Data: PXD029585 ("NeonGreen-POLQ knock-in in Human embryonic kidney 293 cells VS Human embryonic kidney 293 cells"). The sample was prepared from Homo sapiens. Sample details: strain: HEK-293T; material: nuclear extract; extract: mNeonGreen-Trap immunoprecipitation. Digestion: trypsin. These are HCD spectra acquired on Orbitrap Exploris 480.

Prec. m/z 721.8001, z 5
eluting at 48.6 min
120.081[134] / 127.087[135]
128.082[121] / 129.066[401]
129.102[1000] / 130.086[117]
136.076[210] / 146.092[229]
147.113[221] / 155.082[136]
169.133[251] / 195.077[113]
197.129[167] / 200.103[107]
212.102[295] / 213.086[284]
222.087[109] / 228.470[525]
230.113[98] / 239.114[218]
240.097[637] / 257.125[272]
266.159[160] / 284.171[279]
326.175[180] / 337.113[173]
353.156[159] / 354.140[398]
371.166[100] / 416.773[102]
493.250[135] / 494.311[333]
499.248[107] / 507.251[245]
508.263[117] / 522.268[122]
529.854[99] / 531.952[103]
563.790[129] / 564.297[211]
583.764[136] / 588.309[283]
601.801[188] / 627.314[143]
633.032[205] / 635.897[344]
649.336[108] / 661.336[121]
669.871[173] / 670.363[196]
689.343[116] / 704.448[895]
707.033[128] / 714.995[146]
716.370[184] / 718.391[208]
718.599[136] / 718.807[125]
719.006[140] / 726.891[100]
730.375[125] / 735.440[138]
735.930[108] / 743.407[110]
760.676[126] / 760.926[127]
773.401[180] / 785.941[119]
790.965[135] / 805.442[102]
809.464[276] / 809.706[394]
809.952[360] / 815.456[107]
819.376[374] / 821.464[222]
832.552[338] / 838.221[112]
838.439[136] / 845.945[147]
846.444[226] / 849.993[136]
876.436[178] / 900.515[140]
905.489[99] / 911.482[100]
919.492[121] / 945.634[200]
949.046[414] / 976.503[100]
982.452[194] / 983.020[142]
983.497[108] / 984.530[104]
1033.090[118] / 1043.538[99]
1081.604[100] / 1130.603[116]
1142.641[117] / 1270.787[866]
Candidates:
  QQNPVVNNHIGGKGPPAPTTQAQPDLIKPLPLHK - 90%
Modified residues: none
Chemical formula: C161H262N48O46
Error: +0.1 ppm
Share of listed intensity explained: 54%
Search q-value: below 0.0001
Protein's organism: Homo sapiens
Neutral mass: 3603.964 Da
Ions assigned: 147.113 y1, 284.171 y2, 494.311 y4, 704.448 y6, 832.552 y7, 416.773 y7++, 945.634 y8, 529.854 y9++, 1270.787 y11, 635.897 y11++, 735.440 y13++, 849.993 y15++, 900.515 y16++, 949.046 y17++, 633.032 y17+++, 1033.090 y19++, 1081.604 y20++, 257.125 b2, 371.166 b3, 129.102 y1-H2O, 130.086 y1-NH3, 266.159 y2-H2O, 790.965 y14-NH3++, 239.114 b2-H2O, 240.097 b2-NH3, 353.156 b3-H2O, 354.140 b3-NH3, 649.336 b6-NH3, 876.436 b8-H2O, 507.251 b9-H2O++, 563.790 b10-H2O++, 845.945 b17-H2O++, 846.444 b17-NH3++, 718.391 p-NH3^5, 127.087 int GP-CO, 155.082 int GP, 169.133 int PV-CO, 197.129 int PV, 200.103 int QA, 212.102 int NP, 213.086 int PD, 230.113 int TQ, 499.248 int PTTQA, 661.336 int PVVNNH